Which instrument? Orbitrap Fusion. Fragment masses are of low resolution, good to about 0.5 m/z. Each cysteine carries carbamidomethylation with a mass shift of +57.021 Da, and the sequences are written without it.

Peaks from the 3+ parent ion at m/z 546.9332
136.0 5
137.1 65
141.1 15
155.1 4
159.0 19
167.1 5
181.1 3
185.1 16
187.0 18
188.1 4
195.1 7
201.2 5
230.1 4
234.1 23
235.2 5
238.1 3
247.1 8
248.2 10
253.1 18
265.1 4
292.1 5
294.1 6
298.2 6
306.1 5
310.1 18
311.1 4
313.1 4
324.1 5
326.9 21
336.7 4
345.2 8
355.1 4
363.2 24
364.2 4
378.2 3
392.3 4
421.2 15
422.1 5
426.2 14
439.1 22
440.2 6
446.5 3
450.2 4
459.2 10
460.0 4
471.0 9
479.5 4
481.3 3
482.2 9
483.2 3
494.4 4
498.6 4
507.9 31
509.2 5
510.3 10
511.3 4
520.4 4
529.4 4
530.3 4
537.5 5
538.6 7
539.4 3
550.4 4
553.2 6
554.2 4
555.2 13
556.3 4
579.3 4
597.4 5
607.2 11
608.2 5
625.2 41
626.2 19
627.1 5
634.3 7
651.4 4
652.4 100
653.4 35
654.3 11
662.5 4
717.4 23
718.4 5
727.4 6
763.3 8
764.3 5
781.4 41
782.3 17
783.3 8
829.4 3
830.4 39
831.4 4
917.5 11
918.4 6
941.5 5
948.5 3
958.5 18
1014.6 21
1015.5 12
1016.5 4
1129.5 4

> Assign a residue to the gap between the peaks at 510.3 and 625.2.
The distance between the peaks is 114.9, which fits the residue mass of aspartate (D), 115.0.

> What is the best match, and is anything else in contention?
GEEGHDPK[Label:13C(6)15N(2)]EPEQLR[Label:13C(6)15N(4)]
Estimated confidence: secure, 99%

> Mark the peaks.
mz,ion
159.0,a2
167.1,y1-H2O
185.1,y1
187.0,b2
298.2,y2
326.9,y5++
355.1,b4-H2O
421.2,b8-NH3++ or b8-H2O++
426.2,y3
459.2,y7++
482.2,a5
507.9,y8++
510.3,b5
511.3,b5 iso1
555.2,y4
607.2,b6-H2O or b11++
625.2,b6
626.2,b6 iso1
652.4,y5
653.4,y5 iso1
763.3,y6-H2O
781.4,y6
782.3,y6 iso1
917.5,y7
918.4,y7 iso1
1014.6,y8
1015.5,y8 iso1
1129.5,y9

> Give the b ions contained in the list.
b2, b5 and b6.